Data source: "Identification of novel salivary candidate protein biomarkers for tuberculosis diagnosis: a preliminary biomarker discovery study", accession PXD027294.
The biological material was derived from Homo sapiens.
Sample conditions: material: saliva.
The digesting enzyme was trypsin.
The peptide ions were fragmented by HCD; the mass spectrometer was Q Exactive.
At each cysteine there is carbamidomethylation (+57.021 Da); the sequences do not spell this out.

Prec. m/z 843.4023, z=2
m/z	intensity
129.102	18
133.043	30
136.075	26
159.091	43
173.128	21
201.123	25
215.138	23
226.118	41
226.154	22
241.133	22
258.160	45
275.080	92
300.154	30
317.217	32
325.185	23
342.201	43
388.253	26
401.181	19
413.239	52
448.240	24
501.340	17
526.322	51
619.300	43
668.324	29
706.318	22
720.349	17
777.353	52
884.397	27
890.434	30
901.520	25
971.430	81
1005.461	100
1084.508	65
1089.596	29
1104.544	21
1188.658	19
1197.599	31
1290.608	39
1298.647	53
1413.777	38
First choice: GGCITLISSEGYVS[+27.9949]SK, 0.45; GGCITLISSEGYVSS[+27.9949]K, 0.45
Protein match: Polymeric immunoglobulin receptor (PIGR, P01833)
Position in protein: 62-77
Identified fragments, taking the likeliest candidate:
y(4)	448.24
y(6)	668.32
y(8)	884.40
y(9)	971.43
y(10)	1084.51
y(11)	1197.60
y(12)	1298.65
b(3)	275.08
y(1)-H2O	129.10
imm(C(cam))	133.04
imm(Y)	136.08